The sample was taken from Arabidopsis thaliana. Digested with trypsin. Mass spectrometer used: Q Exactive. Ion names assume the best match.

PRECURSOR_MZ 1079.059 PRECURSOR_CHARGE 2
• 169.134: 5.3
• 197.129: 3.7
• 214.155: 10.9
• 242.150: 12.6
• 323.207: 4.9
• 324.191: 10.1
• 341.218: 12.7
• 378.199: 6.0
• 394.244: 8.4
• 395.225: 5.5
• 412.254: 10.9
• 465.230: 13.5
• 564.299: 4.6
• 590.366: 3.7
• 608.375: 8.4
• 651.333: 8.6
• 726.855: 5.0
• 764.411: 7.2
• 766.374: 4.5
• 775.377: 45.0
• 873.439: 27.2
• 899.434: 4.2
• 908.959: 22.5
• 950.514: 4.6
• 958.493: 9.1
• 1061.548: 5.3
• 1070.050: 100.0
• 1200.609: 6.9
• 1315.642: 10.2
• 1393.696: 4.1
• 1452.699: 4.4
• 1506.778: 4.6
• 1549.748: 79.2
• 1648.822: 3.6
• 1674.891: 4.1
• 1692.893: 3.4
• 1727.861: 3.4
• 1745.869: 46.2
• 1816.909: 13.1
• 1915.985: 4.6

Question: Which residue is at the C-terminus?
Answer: Lysine, symbol K.

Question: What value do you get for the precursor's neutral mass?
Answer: The expression (m/z − 1.00728) × 2 evaluates to 2156.103 Da.

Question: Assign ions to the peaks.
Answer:
y4: 378.199
y5: 465.230
y6: 564.299
y7: 651.333
y8: 764.411
y10: 950.514
y12: 1200.609
y13: 1315.642
y14: 1452.699
y14²⁺: 726.855
y15: 1549.748
y15²⁺: 775.377
y16: 1648.822
y17: 1745.869
y17²⁺: 873.439
y18: 1816.909
y18²⁺: 908.959
y19: 1915.985
y19²⁺: 958.493
b2: 242.150
b3: 341.218
b4: 412.254
b6: 608.375
b13: 1393.696
b14: 1506.778
b16: 1692.893
y15-H2O²⁺: 766.374
y17-H2O: 1727.861
b3-H2O: 323.207
b3-NH3: 324.191
b4-H2O: 394.244
b4-NH3: 395.225
b6-H2O: 590.366
b16-H2O: 1674.891
a2: 214.155
precursor-H2O²⁺: 1070.050
internal-PV-CO: 169.134
internal-PV: 197.129

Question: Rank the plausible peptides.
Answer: QIVAPVPHDSYSVLSVSSSGK, probability 99%

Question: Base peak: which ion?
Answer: That's precursor-H2O²⁺ at m/z 1070.050, in other words the whole peptide after loss of water.

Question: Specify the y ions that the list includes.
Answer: y4, y5, y6, y7, y8, y10, y12, y13, y14, y15, y16, y17, y18 and y19.

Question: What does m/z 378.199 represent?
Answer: The peak at m/z 378.199 is assigned to y4, which represents the last 4 residues (SSGK), charge 1+.

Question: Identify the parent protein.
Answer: Transducin/WD40 repeat-like superfamily protein (TWD40-2, F4KIH8), residues 471 to 491; number of other genes with the same peptide: 6.